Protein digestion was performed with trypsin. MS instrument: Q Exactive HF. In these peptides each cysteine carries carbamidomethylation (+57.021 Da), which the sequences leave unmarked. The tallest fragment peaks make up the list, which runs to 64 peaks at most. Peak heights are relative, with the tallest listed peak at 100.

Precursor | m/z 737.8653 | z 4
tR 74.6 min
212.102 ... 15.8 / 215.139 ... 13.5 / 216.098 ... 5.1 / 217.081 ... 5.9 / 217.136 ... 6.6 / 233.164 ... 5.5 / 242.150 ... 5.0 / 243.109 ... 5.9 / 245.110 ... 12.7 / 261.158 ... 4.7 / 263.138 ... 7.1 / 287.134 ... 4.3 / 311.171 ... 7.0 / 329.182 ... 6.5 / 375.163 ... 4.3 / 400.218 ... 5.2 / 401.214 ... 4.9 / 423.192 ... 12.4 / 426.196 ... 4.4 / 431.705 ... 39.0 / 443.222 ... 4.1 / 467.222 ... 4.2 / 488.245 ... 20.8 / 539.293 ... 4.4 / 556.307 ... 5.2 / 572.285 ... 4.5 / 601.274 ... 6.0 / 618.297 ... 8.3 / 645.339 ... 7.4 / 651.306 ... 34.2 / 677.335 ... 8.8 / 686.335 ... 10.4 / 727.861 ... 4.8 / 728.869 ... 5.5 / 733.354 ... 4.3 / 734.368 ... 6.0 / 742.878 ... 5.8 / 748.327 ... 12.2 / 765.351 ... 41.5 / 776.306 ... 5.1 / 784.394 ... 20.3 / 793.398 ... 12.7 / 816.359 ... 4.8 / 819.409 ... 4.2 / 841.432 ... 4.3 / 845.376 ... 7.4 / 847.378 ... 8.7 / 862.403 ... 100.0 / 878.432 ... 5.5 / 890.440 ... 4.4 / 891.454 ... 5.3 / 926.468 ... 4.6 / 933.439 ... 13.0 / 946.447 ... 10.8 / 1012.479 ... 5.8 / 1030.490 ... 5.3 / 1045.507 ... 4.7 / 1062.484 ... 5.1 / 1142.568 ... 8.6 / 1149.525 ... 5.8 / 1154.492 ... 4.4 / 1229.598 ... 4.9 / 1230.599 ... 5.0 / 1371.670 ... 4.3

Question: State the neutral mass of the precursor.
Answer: In daltons, 2947.432, from (m/z − 1.00728) × 4.

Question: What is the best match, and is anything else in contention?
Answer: ITNAGVLESHPHDITITSEAPNYSRPE
Match confidence: 0.99

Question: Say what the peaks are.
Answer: int PN (212.102), b2 (215.139), int TN (216.098), int ES (217.081), int NAG (243.109), y2 (245.110), int TNA (287.134), b3-H2O (311.171), b3 (329.182), int PNY (375.163), b4 (400.218), y3 (401.214), y7-NH3++ (423.192), y7++ (431.705), y8++ (467.222), y4 (488.245), b6 (556.307), int PNYSR (618.297), y5 (651.306), b13-H2O++ (677.335), b13++ (686.335), parent-H2O++++ (733.354), b14-NH3++ (734.368), b14++ (742.878), y6-NH3 (748.327), y6 (765.351), b15-H2O++ (784.394), b15++ (793.398), b16-NH3++ (841.432), y7-NH3 (845.376), y7 (862.403), b17-H2O++ (891.454), y8 (933.439), y9 (1062.484), y10 (1149.525), b13 (1371.670)

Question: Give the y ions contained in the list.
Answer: y2, y3, y4, y5, y6, y7, y8, y9 and y10.

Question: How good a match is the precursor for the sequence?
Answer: Error in ppm: +0.3 (calculated m/z 737.8651).

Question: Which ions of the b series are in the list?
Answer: b2, b3, b4, b6, b13, b14 and b15.